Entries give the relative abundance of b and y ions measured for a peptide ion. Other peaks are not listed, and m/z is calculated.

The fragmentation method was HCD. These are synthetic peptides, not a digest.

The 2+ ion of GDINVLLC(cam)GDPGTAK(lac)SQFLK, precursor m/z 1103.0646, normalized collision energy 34
147.113	6	y1
173.056	1	b2
260.197	4	y2
286.140	13	b3
400.183	13	b4
407.265	6	y3
499.251	25	b5
535.324	4	y4
574.819	2	y10^2
612.335	13	b6
622.356	21	y5
725.419	3	b7
822.472	11	y6
893.509	9	y7
899.936	1	b17^2
994.557	3	y8
1051.578	3	y9
1148.631	100	y10
1263.658	4	y11
1320.679	15	y12

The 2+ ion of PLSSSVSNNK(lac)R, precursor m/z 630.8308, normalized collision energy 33
175.119	5	y1
211.144	23	b2
298.176	12	b3
375.235	2	y2
385.208	2	b4
395.214	1	y6^2
438.730	1	y7^2
472.240	2	b5
489.278	2	y3
571.309	1	b6
582.304	1	y10^2
603.321	4	y4
690.353	29	y5
789.421	13	y6
876.453	20	y7
963.485	25	y8
1050.517	100	y9
1163.601	22	y10

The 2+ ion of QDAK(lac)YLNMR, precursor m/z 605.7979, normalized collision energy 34
175.119	19	y1
244.093	9	b2
306.159	8	y2
315.130	16	b3
420.202	25	y3
448.737	3	y6^2
515.246	2	b4
533.286	45	y4
696.350	100	y5
896.466	28	y6
967.503	40	y7
1036.477	1	b8
1082.530	15	y8

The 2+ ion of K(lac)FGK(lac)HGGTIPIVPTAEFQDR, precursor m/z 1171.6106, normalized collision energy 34
175.119	28	y1
290.146	3	y2
348.192	10	b2
405.213	15	b3
418.204	3	y3
565.273	11	y4
588.306	3	y10^2
605.329	10	b4
742.388	21	b5
765.353	3	y6
799.410	10	b6
856.431	4	b7
866.400	4	y7
869.450	5	y16^2
957.479	17	b8
963.453	67	y8
1062.521	15	y9
1070.563	30	b9
1071.553	17	y19^2
1175.605	4	y10
1272.658	100	y11
1280.700	6	b11
1379.768	12	b12
1385.742	14	y12
1486.790	8	y13
1543.812	11	y14
1600.833	32	y15
1737.892	13	y16

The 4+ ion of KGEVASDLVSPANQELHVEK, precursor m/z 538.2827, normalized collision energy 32
147.113	100	y1
256.645	1	y4^2
276.155	30	y2
313.187	1	y5^2
315.166	7	b3
375.224	9	y3
377.708	1	y6^2
388.872	4	y10^3
400.711	2	b8^2
414.235	11	b4
417.882	7	y11^3
485.272	7	b5
493.761	10	b10^2
498.759	16	y8^2
512.283	19	y4
534.278	15	y9^2
542.288	10	b11^2
572.304	14	b6
582.804	51	y10^2
625.367	19	y5
626.320	53	y11^2
675.854	9	y12^2
687.331	42	b7
754.409	13	y6
800.415	55	b8
833.426	1	y15^2
882.468	2	y7
888.450	23	b17^2
899.483	11	b9
986.515	1	b10
996.511	11	y8
1002.505	2	b19^2
1067.548	9	y9
1164.601	1	y10

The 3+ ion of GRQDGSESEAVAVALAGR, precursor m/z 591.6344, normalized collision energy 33
175.119	16	y1
214.130	1	b2
232.140	11	y2
293.687	1	y6^2
301.138	1	b6^2
303.178	20	y3
342.188	1	b3
365.659	2	b7^2
409.175	4	b8^2
416.262	37	y4
457.215	8	b4
473.697	11	b9^2
487.299	73	y5
509.215	25	b10^2
514.237	4	b5
558.749	12	b11^2
586.367	68	y6
594.268	9	b12^2
601.269	6	b6
643.802	1	b13^2
657.404	100	y7
679.321	1	b14^2
730.311	21	b7
756.473	29	y8
771.381	1	b16^2
817.344	10	b8
827.510	16	y9
946.386	33	b9
956.552	3	y10
1017.423	69	b10
1043.584	2	y11
1116.492	10	b11
1187.529	16	b12
1286.597	1	b13
1357.634	1	b14

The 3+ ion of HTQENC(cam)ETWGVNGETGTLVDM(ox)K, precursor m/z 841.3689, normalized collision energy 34
147.113	32	y1
239.114	36	b2
294.148	89	y2
305.633	8	b5^2
409.175	100	y3
496.215	30	b4
508.244	42	y4
610.258	43	b5
621.328	34	y5
722.375	17	y6
779.397	60	y7
880.444	72	y8
1009.487	10	y9
1066.509	49	y10
1180.551	58	y11
1193.020	9	y21^2
1243.480	34	b10
1336.641	23	y13

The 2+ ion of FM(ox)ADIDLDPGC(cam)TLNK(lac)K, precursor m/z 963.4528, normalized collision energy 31
147.113	26	y1
295.111	100	b2
347.229	39	y2
366.148	63	b3
461.272	33	y3
481.175	71	b4
574.356	12	y4
594.259	31	b5
609.313	8	y10^2
666.827	6	y11^2
675.404	10	y5
709.286	1	b6
822.370	1	b7
835.434	2	y6
889.919	26	y15^2
892.456	17	y7
1217.620	7	y10
1332.646	12	y11
1631.795	9	y14

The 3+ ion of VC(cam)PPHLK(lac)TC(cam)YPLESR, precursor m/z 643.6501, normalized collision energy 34
175.119	50	y1
262.151	45	y2
301.169	13	y5^2
391.194	12	y3
504.278	13	y4
583.278	6	b9^2
601.330	100	y5
764.394	23	y6

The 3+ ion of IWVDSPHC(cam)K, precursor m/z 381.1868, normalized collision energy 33
147.113	70	y1
271.131	26	y4^2
307.143	99	y2
444.202	78	y3
541.255	94	y4
628.287	52	y5
743.314	100	y6
842.383	42	y7